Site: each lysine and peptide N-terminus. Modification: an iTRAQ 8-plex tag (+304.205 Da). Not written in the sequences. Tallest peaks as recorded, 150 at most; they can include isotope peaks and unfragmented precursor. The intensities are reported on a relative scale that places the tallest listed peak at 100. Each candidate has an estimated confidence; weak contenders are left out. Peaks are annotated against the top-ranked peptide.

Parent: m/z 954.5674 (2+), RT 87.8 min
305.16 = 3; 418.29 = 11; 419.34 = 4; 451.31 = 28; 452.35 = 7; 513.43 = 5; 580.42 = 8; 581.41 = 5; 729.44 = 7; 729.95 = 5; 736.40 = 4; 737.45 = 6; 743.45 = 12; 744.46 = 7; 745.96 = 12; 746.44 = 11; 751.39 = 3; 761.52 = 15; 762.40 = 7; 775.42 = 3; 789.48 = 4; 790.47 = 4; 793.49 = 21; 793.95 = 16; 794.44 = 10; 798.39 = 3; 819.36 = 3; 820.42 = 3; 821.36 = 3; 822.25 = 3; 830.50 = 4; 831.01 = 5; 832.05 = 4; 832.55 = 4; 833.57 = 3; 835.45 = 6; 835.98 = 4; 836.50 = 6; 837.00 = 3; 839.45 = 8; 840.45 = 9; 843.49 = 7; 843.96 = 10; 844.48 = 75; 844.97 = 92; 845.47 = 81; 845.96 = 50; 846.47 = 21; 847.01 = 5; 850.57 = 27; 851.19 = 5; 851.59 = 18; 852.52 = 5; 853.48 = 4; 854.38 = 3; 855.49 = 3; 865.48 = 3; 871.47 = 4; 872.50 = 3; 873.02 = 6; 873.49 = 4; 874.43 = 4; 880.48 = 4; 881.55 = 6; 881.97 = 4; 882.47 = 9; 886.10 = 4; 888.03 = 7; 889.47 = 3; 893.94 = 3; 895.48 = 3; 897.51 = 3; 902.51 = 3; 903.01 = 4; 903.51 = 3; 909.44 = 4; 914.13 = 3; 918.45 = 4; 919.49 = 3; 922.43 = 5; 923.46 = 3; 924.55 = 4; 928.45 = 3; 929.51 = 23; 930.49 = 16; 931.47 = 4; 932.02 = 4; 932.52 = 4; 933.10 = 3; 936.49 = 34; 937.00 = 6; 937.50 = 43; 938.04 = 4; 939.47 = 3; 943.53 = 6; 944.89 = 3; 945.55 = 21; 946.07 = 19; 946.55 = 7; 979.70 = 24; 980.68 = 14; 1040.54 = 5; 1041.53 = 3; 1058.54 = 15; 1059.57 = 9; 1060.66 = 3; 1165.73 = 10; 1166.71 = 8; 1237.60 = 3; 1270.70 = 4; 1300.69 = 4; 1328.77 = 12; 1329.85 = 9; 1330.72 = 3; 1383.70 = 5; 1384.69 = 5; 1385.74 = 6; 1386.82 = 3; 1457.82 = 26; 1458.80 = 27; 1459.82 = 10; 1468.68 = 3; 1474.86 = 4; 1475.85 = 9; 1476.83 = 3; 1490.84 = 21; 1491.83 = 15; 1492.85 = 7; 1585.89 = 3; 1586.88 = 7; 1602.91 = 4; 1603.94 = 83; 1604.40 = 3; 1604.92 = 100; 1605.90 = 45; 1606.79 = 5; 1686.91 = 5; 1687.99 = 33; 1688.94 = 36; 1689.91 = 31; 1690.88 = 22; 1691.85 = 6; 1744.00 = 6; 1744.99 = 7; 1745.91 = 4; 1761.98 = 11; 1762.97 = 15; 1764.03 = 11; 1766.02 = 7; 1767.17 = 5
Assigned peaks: 451.31 y1+ +K, 580.42 y2+ +E, 743.45 y3+ +Y, 929.51 y4+ +W, 1058.54 y5+ +E, 1490.84 y6+ +K, 745.96 y6++, 418.29 b1+ +I, 850.57 b2+ +K, 979.70 b3+ +E, 1165.73 b4+ +W, 1328.77 b5+ +Y, 1457.82 b6+ +E, 1040.54 y5-H2O+, 832.55 b2-H2O+, 945.55 p-H2O++, 419.34 b1+ 13C, 452.35 y1+ 13C, 744.46 y3+ 13C, 930.49 y4+ 13C, 980.68 b3+ 13C, 1059.57 y5+ 13C, 1166.71 b4+ 13C, 1329.85 b5+ 13C, 1458.80 b6+ 13C, 1491.83 y6+ 13C
Proposed peptide: IKEWYEK (prob. 0.90)
Elemental formula: C69[13C]21H142N19[15N]3O22
Calculated mass: 1907.1285 Da
Precursor mass error: -4.3 ppm
Share of listed intensity explained: 22%
Backbone bonds with an ion: 6 of 6
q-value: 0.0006
Neutral mass: 1907.120 Da
Stretches of unproven order: none

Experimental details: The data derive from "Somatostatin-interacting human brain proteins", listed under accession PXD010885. The specimen is from Homo sapiens. Affinity capture interactome study identifying human brain proteins that bind somatostatin. Biotinylated SST28, SST14 and a truncated control peptide (SST14Δ7–10) were used as baits on streptavidin beads with frontal lobe extracts from three non-dementia brains; eluates were iTRAQ 8-plex labelled and pooled for relative quantitation. The proteins were cleaved with trypsin. Acquisition: CID on Orbitrap Fusion ETD. Expect fragment mass errors of up to 0.5 m/z.